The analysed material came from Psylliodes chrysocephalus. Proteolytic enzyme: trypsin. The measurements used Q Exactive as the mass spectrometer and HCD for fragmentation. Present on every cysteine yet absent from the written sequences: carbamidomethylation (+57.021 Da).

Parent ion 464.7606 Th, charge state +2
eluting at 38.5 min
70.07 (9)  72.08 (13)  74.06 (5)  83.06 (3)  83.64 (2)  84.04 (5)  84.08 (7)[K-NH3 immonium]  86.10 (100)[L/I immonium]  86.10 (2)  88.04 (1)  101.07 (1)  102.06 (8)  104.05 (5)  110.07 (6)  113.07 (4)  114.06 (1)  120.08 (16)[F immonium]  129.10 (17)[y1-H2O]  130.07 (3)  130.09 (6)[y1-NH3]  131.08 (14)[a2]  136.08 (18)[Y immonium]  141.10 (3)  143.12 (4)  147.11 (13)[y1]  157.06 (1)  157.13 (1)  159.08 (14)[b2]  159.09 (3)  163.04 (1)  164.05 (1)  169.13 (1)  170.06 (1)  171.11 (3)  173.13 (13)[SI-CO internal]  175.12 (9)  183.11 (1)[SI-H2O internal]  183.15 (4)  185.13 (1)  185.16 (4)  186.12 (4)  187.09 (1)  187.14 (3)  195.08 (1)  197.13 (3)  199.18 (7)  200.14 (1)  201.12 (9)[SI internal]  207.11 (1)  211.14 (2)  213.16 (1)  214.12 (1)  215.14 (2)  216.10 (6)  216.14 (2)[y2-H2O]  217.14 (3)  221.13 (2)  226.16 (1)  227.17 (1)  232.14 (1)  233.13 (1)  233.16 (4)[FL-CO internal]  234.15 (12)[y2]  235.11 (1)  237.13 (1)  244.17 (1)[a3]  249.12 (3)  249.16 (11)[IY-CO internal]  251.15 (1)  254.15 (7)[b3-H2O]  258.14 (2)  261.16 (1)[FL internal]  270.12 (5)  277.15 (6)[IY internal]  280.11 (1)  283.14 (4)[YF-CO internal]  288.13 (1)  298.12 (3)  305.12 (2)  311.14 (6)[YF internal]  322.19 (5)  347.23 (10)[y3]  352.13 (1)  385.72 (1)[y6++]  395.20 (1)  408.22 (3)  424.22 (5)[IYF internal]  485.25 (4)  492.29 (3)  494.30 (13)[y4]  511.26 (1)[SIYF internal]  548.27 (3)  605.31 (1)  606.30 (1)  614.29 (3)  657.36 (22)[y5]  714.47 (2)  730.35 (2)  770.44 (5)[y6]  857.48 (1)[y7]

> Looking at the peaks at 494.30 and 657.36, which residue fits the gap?
The spacing comes out at 163.06. That corresponds to tyrosine (Y), residue mass 163.06.

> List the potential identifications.
ASIYFLSK
How sure: 99%

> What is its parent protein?
Elongation factor Tu, mitochondrial (PSYICH_LOCUS14047, A0A9P0D4M1), residues 356 to 363.